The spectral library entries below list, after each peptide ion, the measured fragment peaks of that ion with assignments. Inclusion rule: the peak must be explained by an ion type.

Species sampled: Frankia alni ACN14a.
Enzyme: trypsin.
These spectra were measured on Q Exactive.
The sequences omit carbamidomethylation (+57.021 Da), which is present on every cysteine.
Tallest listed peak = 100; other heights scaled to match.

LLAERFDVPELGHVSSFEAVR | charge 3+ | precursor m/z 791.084
(167.09, 8) internal-GH-CO, (175.12, 23) y(1)+, (195.09, 9) internal-GH, (199.18, 9) a(2)+, (209.14, 6) internal-HV-CO, (227.10, 9) internal-PE,
(237.14, 7) internal-HV, (345.22, 8) y(3)+, (516.27, 19) y(9)++, (544.78, 8) y(10)++, (601.32, 10) y(11)++, (621.34, 7) y(5)+,
(633.34, 5) b(11)-H2O++, (708.37, 14) y(6)+, (714.37, 14) y(13)++, (739.39, 23) b(13)++, (763.90, 8) y(14)++, (785.08, 5) p-H2O+++,
(785.42, 9) p-NH3+++, (788.93, 8) b(14)++, (795.40, 100) y(7)+, (845.45, 32) b(7)+, (894.47, 58) y(8)+, (944.52, 37) b(8)+,
(1014.02, 5) b(18)++, (1024.55, 7) b(9)-NH3+, (1031.53, 12) y(9)+, (1073.04, 5) y(19)++, (1088.55, 24) y(10)+, (1170.62, 32) b(10)+,
(1283.70, 14) b(11)+, (1312.72, 7) a(12)+, (1340.72, 51) b(12)+, (1427.72, 5) y(13)+
Assignment confidence: almost certain